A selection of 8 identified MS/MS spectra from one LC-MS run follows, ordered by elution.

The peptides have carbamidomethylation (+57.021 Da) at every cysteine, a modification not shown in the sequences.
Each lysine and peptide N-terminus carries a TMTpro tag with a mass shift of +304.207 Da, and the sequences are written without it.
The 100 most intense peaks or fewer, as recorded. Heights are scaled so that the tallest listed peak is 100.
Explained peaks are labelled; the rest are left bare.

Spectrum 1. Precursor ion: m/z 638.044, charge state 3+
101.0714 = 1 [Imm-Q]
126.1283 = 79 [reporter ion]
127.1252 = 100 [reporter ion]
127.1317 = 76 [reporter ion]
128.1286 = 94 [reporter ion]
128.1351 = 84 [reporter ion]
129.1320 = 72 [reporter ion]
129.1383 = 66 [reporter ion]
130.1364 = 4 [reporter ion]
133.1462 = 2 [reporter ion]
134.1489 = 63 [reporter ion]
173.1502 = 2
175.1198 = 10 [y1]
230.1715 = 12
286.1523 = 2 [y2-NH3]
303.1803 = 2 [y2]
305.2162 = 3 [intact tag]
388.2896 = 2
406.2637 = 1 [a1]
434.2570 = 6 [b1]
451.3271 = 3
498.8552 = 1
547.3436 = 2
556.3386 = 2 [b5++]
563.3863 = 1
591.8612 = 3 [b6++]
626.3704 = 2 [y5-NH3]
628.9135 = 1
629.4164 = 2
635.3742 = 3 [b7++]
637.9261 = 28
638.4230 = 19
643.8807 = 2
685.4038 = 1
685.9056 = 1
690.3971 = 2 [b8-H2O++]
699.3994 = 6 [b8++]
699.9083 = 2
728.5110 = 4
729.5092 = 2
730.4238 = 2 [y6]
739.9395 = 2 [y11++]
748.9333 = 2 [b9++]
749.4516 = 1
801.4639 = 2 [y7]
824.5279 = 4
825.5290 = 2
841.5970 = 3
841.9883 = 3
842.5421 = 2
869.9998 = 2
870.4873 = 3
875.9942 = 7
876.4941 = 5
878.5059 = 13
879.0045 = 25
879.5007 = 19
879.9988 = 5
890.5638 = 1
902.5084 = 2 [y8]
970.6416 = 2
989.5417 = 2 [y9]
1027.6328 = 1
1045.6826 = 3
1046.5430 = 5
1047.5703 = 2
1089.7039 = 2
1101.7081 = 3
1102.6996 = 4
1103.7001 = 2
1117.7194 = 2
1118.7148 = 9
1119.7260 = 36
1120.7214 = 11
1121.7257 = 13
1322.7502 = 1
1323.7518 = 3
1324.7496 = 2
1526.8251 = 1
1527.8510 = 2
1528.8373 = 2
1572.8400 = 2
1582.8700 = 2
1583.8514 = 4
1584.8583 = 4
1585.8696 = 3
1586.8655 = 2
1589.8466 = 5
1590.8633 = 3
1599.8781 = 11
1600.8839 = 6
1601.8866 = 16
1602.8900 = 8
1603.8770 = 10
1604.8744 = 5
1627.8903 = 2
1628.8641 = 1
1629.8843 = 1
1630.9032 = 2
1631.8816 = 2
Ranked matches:
- EKGSTASQVLQR [firm]
Protein's organism: Mus musculus

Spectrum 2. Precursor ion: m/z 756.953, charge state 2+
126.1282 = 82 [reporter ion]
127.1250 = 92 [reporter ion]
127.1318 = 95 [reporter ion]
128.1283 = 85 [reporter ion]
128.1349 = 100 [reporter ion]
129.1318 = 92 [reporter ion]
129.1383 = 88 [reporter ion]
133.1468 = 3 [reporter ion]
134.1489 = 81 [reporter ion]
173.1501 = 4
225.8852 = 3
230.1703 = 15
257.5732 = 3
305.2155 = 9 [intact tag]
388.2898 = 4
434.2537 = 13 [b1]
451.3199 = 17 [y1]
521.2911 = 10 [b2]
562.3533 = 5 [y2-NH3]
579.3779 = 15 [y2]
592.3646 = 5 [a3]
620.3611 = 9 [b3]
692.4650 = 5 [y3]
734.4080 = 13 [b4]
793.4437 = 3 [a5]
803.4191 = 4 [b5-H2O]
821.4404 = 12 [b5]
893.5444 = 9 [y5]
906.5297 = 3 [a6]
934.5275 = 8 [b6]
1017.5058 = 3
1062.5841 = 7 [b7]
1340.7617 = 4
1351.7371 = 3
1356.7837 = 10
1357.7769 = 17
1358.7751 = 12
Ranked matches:
- ESVNSIQK [firm]
Protein's organism: Mus musculus

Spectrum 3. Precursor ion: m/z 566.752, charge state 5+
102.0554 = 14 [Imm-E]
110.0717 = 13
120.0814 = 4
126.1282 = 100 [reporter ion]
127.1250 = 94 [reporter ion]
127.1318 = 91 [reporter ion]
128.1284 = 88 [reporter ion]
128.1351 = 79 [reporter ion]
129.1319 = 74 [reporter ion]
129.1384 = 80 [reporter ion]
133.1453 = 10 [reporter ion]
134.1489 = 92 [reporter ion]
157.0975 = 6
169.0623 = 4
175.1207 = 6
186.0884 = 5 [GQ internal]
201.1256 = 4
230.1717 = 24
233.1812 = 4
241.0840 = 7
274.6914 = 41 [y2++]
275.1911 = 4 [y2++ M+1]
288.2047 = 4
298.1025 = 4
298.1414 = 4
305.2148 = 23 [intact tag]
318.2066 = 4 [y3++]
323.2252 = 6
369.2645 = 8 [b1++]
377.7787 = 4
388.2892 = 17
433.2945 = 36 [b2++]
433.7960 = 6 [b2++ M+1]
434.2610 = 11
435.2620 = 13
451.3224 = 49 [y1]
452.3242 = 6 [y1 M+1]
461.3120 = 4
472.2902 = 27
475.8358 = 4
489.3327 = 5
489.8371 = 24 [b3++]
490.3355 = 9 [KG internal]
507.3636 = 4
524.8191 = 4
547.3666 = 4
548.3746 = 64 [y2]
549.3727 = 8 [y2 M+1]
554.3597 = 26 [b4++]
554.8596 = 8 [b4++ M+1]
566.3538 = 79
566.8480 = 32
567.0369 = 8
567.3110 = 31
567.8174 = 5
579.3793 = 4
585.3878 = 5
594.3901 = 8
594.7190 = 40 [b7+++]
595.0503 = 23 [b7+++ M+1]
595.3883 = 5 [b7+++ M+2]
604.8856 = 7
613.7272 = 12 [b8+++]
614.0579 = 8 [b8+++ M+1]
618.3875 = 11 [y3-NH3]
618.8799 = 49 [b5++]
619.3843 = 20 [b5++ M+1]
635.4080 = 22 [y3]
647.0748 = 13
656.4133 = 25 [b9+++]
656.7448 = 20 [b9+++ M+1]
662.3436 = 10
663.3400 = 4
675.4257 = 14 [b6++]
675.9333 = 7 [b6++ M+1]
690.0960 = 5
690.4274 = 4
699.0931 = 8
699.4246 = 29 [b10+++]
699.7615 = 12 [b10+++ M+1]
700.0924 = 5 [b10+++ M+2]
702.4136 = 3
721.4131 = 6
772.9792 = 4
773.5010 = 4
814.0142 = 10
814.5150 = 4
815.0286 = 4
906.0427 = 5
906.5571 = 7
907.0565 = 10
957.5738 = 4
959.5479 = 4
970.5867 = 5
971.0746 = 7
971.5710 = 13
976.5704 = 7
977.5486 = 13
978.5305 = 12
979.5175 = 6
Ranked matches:
- KQIEELKGQEVSPK [firm]
Protein's organism: Mus musculus

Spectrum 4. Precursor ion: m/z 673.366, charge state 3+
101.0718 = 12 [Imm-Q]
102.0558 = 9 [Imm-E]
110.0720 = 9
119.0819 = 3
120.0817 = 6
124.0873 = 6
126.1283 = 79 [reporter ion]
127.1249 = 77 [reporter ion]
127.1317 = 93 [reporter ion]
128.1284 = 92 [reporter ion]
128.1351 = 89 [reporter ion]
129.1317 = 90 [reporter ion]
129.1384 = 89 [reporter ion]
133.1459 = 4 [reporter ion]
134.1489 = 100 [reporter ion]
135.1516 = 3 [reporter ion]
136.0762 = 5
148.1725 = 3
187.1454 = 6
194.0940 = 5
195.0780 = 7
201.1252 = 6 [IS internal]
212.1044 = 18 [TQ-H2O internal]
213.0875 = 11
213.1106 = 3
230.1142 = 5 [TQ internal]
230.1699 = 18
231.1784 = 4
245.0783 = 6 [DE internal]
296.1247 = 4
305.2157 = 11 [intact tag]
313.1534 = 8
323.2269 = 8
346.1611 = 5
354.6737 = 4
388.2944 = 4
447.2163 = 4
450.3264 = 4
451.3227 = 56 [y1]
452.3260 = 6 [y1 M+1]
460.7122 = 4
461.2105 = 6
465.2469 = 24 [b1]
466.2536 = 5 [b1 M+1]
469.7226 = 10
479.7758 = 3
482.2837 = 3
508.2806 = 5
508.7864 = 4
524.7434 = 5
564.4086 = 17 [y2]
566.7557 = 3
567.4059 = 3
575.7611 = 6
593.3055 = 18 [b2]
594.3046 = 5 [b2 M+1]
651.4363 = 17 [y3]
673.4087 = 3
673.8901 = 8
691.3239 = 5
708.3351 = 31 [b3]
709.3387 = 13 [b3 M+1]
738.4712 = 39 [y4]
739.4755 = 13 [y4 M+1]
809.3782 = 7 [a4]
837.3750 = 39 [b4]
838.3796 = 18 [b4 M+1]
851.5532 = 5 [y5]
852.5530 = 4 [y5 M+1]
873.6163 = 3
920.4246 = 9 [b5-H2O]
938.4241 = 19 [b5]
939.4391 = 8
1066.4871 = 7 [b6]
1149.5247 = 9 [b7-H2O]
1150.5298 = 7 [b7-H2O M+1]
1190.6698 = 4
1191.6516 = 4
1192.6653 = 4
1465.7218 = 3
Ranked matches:
- CQDETQTISSLK [firm]
Protein's organism: Mus musculus

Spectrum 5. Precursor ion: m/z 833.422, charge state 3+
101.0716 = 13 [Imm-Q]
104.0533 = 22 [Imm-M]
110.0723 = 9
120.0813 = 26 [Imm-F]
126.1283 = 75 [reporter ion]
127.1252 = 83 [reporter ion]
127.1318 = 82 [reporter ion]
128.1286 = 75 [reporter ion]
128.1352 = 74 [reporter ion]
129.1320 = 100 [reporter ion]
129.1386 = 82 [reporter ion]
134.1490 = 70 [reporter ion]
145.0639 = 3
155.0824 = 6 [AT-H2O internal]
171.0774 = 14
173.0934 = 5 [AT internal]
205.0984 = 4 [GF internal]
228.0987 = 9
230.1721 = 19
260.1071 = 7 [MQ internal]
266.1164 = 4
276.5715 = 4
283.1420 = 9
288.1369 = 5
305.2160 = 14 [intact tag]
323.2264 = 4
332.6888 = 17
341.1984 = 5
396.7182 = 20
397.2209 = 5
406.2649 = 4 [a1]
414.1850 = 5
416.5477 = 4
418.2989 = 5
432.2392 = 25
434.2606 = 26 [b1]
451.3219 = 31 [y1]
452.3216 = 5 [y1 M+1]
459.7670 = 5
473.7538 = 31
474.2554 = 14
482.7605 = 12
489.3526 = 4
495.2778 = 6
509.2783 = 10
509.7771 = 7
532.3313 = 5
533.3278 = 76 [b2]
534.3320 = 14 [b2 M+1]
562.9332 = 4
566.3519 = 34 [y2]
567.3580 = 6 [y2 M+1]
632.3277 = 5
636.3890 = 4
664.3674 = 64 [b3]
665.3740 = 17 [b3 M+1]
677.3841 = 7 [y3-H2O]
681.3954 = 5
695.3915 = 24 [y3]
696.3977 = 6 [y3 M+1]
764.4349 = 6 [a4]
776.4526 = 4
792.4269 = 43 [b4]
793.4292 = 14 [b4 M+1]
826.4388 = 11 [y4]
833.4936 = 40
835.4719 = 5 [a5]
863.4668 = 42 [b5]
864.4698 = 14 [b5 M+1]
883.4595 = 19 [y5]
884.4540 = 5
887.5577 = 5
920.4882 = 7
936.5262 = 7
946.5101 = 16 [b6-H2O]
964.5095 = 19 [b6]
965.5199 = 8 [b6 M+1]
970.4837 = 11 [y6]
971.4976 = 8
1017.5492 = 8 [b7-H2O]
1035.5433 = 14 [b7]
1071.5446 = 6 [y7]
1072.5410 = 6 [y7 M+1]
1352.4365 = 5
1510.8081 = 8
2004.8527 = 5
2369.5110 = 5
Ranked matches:
- EVMQATATSGFTSGMEDK [firm]
Protein's organism: Mus musculus

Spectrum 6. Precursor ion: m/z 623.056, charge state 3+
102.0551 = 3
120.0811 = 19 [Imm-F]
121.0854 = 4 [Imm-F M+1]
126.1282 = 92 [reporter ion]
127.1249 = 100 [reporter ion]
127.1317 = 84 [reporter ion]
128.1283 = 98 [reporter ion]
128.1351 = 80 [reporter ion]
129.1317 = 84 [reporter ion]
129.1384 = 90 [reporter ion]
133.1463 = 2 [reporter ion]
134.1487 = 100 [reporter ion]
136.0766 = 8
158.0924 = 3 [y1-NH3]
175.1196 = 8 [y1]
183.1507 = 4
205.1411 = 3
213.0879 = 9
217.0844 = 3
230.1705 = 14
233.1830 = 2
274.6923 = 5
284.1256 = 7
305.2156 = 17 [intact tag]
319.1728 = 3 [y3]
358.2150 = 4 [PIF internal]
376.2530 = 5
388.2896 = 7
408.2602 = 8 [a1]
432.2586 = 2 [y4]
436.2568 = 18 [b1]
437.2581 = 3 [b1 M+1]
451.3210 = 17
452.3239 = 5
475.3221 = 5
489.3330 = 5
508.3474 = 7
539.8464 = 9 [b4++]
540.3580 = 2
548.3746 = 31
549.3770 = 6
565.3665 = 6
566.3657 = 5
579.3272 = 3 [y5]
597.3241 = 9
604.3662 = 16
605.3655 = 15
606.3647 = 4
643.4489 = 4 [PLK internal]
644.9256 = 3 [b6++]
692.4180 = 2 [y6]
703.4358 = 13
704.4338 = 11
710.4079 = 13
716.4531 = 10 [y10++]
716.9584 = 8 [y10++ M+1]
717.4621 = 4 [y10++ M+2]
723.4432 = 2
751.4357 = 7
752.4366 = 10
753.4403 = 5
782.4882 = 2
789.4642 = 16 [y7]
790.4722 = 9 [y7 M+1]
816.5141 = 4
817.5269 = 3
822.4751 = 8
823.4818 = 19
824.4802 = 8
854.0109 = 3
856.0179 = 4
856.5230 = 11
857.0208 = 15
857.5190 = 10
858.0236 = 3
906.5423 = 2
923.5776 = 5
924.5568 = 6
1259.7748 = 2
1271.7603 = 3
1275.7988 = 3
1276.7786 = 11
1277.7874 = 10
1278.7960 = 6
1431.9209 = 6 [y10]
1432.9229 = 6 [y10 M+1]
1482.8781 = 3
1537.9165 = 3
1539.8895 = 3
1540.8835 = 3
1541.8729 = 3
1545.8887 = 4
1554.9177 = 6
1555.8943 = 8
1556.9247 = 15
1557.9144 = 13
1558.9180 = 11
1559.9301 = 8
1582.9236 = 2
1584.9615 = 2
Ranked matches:
- MPLKPIFLSGR [firm]
Protein's organism: Mus musculus

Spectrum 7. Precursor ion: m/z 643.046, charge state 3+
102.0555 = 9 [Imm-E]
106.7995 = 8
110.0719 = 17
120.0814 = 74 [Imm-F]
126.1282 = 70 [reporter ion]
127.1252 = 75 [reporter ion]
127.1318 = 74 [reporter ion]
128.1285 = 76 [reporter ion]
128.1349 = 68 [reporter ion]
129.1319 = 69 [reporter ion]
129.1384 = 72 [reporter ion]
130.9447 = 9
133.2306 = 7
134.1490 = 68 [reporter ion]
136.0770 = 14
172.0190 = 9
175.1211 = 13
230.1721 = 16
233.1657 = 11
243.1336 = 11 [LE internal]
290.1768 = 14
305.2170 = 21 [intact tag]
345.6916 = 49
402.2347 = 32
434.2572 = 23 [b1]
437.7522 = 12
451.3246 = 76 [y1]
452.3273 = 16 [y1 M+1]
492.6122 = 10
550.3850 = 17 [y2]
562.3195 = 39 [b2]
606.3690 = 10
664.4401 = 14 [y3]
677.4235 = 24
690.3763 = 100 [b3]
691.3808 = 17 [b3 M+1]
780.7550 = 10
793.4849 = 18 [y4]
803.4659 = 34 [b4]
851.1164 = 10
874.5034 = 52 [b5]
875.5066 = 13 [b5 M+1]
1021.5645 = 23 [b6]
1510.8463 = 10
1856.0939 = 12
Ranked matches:
- EQQLAFLENVK [firm]
Protein's organism: Mus musculus

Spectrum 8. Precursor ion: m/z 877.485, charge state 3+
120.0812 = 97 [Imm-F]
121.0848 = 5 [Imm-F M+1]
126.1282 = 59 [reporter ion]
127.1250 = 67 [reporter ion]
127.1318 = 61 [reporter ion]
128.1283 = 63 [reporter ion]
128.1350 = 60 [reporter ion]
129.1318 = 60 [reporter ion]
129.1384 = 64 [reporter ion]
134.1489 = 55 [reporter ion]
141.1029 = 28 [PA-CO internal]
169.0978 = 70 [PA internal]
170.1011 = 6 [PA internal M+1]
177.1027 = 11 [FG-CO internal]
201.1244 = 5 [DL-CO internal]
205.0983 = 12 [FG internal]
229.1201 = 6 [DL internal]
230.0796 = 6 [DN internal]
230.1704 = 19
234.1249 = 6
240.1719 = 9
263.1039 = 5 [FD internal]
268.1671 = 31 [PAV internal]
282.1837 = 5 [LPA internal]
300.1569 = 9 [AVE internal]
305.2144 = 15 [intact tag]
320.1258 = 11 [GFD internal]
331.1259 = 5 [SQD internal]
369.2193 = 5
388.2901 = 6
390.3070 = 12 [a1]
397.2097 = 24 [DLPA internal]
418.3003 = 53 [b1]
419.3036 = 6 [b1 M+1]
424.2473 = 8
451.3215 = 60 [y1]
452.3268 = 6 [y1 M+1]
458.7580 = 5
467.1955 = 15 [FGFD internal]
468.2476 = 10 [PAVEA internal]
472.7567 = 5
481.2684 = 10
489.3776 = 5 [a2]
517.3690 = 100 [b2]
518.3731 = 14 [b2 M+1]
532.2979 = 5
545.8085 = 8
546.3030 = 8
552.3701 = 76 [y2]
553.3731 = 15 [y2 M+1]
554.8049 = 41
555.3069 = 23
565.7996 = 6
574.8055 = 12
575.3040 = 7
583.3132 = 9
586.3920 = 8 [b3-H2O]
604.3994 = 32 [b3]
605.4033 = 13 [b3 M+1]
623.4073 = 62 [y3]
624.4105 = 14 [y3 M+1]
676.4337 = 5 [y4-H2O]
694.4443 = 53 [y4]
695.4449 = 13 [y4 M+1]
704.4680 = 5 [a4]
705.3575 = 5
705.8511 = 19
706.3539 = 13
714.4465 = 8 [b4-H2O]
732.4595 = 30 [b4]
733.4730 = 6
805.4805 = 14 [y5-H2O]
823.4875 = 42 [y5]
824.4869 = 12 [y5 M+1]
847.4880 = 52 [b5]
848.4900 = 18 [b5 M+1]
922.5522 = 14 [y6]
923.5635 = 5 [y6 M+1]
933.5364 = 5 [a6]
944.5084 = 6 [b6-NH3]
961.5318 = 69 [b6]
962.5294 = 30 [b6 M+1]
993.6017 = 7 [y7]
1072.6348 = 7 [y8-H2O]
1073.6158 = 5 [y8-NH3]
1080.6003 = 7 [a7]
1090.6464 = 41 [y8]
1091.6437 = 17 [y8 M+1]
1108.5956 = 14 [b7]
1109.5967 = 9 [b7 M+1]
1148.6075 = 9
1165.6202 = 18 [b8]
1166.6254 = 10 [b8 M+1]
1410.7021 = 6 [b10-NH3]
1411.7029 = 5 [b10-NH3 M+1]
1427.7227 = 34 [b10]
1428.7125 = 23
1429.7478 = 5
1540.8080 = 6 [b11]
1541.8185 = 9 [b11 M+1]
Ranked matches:
- LVSQDNFGFDLPAVEAATK [firm]
Protein's organism: Mus musculus

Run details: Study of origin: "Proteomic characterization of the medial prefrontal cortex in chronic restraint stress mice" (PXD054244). Species: Mus musculus. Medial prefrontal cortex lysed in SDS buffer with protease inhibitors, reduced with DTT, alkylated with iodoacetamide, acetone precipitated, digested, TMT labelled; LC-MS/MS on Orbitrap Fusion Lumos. Experimental condition: material: medial prefrontal cortex. The proteins underwent trypsin digestion. The instrument was Orbitrap Fusion Lumos.